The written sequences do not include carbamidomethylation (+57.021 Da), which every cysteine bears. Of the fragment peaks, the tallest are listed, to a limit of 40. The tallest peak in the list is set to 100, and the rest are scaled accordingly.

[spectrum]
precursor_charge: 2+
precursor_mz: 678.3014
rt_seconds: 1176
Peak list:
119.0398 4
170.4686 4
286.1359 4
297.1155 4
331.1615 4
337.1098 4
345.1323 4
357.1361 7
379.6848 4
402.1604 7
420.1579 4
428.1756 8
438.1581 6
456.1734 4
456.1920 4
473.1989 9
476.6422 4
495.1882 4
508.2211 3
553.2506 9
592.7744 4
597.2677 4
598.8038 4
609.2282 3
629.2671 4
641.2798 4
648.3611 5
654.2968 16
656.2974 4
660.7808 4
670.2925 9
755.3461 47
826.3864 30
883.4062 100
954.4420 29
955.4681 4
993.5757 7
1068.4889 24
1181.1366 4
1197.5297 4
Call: GTENAGATTCAFR (almost certain, 99%)
Modifications: only the fixed ones
Molecular formula: C54H86N18O21S
Calculated mass: 1354.5936 Da
Precursor error: -3.9 ppm
Intensity explained: 70%
Cleavages seen: 8 of 12
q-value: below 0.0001
Stretches of unproven order: G1-T2, C10-R13
Fragment assignments:
mz,ion
883.4062,y8
755.3461,y6
826.3864,y7
954.4420,y9
1068.4889,y10
654.2968,y5
473.1989,b5
553.2506,y4
402.1604,b4
1197.5297,y11
641.2798,y12-NH3²⁺
331.1615,GATT internal
456.1734,b5-NH3

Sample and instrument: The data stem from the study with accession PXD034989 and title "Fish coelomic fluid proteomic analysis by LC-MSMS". Proteolytic enzyme: trypsin. Tandem mass spectra were obtained on timsTOF Pro.